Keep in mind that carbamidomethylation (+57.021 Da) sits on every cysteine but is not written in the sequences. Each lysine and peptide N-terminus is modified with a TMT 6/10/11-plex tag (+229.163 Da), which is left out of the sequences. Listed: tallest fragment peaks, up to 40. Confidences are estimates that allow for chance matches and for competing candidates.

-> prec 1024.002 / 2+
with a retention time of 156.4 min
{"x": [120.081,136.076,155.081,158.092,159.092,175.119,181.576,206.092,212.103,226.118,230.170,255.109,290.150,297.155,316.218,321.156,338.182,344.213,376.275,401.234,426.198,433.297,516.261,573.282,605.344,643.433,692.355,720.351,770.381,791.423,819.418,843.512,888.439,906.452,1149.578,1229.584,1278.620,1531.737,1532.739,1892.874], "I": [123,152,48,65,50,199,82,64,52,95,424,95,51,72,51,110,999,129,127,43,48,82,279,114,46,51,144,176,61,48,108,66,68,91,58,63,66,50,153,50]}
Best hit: NGDGFVSLEEFLGDYR, high
Monoisotopic mass: 2045.9897 Da
Intensity explained: 71%
Cleavages seen: 10 of 15
Species: Mus musculus
Observed mass: 2045.989 Da
What each peak is: [(338.182, "y_2"), (230.170, "cleaved tag"), (516.261, "b_3"), (175.119, "y_1"), (720.351, "b_5"), (136.076, "imm Y"), (692.355, "a_5"), (344.213, "b_1"), (120.081, "imm F"), (573.282, "b_4"), (321.156, "y_2-NH3"), (819.418, "b_6"), (906.452, "b_7"), (888.439, "b_7-H2O"), (158.092, "y_1-NH3"), (770.381, "y_6"), (316.218, "a_1"), (1531.737, "y_13"), (791.423, "a_6"), (401.234, "b_2")]

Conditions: Derived from Mus musculus. Sample conditions: strain: C57BL/6J background; material: hippocampus; time: postnatal day 20; extract: total proteome (phospho-enrichment flow-through), high-pH reversed-phase fraction; tmt mix: 5 control and 5 Ndr1/2 double knockout hippocampi; fraction: high-pH fraction 4. Digestion: trypsin. Precursors were fragmented using HCD; instrument: Orbitrap Eclipse.